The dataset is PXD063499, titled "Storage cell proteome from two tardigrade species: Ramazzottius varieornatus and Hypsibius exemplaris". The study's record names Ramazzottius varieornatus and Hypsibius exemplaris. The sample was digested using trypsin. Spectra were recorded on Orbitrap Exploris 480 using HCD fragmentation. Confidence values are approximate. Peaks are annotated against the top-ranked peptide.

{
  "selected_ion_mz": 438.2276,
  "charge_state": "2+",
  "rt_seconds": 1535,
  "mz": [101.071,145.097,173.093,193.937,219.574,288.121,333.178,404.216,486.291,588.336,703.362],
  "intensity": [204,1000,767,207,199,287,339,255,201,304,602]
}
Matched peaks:
145.10 → a(2)
173.09 → b(2)
703.36 → y(7)
333.18 → y(3)
588.34 → y(6)
288.12 → b(3)
404.22 → y(4)
First choice: TADALAADK, probability 99%
Bond coverage: 4 of 8; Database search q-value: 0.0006; Protein's organism: Hypsibius exemplaris